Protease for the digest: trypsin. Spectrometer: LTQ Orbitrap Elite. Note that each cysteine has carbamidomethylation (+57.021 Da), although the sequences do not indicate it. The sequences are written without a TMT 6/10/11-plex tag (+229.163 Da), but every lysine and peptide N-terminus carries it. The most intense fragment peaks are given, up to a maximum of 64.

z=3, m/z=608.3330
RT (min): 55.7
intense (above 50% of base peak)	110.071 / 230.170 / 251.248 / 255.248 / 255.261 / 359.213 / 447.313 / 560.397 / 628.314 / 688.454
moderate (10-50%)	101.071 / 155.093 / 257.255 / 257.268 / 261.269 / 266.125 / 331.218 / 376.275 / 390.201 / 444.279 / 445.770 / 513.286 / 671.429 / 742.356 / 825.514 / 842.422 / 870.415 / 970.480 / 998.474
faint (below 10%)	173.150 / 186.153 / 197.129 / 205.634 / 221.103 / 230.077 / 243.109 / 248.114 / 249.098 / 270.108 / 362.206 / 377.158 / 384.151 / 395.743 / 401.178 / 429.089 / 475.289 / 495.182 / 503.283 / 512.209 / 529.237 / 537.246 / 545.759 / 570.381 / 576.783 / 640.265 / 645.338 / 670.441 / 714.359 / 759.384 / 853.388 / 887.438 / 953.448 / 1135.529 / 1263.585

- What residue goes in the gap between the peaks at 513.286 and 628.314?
  gap=115.028; residue=aspartate (D); residue mass=115.027

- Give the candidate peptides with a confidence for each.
  EPGDNQQHQLAK
ID confidence: almost certain

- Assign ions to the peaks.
  - immonium Q, 101.071
- immonium H, 110.071
- DN internal, 230.077
- whole tag, 230.170
- NQ internal, 243.109
- QH internal, 266.125
- PGD internal, 270.108
- a1, 331.218
- b1, 359.213
- y1, 376.275
- PGDN internal, 384.151
- y2, 447.313
- PGDNQ internal, 512.209
- b3, 513.286
- y3, 560.397
- b4, 628.314
- PGDNQQ internal, 640.265
- y4-H2O, 670.441
- y4-NH3, 671.429
- y4, 688.454
- a5, 714.359
- b5, 742.356
- y5, 825.514
- a6, 842.422
- b6-NH3, 853.388
- b6, 870.415
- a7, 970.480
- b7, 998.474
- b8, 1135.529
- b9, 1263.585

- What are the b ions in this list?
  b1, b3, b4, b5, b6, b7, b8 and b9.

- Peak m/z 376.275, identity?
  The ion observed at m/z 376.275 is y1. It represents the last residue (K), charge 1+.